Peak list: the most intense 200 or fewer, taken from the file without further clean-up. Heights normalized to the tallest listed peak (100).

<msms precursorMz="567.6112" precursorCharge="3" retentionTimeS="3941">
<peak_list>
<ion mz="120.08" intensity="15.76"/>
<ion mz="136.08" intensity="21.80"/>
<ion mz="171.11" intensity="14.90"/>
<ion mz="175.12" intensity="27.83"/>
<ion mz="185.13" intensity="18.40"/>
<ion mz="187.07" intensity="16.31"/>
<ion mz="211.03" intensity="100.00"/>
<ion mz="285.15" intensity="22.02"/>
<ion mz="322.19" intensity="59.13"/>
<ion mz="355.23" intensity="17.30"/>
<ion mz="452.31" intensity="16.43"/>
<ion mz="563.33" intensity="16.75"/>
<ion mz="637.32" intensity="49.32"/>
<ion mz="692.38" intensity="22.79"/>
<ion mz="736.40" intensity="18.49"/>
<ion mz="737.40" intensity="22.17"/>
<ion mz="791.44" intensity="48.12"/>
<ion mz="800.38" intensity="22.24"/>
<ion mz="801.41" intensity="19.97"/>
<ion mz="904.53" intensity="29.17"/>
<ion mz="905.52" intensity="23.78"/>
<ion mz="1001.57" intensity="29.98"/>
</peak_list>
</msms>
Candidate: ADATLNDSLSYLDFR [90%]
Cleavages seen: 4 of 14
Protein match: FliY, amino acid ABC transporter, periplasmic amino acid-binding protein (fliY, Q578H0)
Position in protein: 181-195
Taxon: Brucella abortus
Precursor neutral mass: 1699.812 Da
Residues whose order the peaks leave open: A1-D2, A3-L9, S10-D13
Annotated peaks: 120.08 = imm(F), 136.08 = imm(Y), 175.12 = y1+, 187.07 = b2+, 322.19 = y2+, 800.38 = y6+
Likely also present: MPLVEQFLR, charge 2, m/z 566.81; its peaks: 563.33 = y4+, 791.44 = y6+, 904.53 = y7+, 1001.57 = y8+

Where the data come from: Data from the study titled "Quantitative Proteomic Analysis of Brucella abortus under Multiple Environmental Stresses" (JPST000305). The sample is from Brucella abortus. Sample details: strain: 104-M; material: cells. Protease used: trypsin. Instrument | Q Exactive.